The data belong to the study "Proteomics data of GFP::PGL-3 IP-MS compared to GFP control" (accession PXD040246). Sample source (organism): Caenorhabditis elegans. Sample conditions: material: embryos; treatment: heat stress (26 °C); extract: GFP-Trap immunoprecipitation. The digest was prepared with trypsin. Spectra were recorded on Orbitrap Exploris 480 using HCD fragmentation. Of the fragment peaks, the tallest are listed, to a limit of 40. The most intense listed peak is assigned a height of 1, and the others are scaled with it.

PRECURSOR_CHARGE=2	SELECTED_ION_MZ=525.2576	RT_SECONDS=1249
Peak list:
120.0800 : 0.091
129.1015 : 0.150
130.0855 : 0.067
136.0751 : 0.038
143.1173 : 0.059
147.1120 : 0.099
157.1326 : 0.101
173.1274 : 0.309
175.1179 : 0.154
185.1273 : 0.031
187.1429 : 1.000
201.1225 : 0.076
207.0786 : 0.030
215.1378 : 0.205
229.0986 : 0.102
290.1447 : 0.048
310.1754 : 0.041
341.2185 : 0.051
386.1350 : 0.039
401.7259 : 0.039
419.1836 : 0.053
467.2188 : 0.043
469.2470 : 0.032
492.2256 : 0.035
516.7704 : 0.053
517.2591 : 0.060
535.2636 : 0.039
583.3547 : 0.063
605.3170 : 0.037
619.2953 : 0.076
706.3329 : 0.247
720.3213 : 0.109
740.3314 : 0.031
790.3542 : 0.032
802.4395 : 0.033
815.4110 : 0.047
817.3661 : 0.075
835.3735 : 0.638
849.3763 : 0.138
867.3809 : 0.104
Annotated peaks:
int SI-CO	173.1274
y(1)	175.1179
a(2)	187.1429
int SI	201.1225
b(2)	215.1378
y(2)	290.1447
y(3)	419.1836
y(5)	619.2953
y(6)	706.3329
y(7)-H2O	817.3661
y(7)	835.3735
Match: TIESSIEDR
How sure: very high, 99%
Precursor error: -2.9 ppm; Matched intensity: 62%; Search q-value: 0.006; Measured neutral mass: 1048.501 Da; Stretches of unproven order: T1-I2, S5-I6